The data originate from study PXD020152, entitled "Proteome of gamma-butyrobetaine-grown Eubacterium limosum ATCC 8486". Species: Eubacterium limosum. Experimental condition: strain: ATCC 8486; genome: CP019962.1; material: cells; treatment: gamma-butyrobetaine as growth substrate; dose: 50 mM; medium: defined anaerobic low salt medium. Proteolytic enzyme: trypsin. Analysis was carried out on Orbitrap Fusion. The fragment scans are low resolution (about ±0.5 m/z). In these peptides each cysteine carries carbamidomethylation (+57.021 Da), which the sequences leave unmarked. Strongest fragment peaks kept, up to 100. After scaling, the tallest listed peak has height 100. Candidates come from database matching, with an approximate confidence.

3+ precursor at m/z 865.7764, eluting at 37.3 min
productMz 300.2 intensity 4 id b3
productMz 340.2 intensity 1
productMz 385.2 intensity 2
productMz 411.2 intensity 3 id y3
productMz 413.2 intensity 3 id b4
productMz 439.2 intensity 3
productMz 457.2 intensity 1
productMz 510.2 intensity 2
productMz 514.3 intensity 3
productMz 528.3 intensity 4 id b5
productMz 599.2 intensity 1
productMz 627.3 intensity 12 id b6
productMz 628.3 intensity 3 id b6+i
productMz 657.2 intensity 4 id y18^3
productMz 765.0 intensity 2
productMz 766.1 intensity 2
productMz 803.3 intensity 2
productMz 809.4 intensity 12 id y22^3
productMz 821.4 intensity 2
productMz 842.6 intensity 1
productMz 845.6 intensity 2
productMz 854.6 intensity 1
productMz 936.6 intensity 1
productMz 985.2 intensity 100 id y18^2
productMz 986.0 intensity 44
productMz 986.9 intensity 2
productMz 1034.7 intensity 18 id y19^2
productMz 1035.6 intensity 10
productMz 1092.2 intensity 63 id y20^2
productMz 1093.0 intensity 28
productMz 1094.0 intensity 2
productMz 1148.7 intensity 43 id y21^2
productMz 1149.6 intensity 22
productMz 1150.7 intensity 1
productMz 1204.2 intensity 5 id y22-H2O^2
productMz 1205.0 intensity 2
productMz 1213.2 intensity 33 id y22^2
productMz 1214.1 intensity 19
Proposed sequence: AVEIDVPMVIAVCDMGGNTVLVHR (confidence 90%)
Mods: only the fixed ones; Monoisotopic mass: 2594.3019 Da; Matched intensity: 66%; Backbone bonds with an ion: 6 of 23; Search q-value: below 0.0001; Protein: DNA polymerase III subunit delta (B2M23_15980, A0AAC9QWA2); Location: 22-45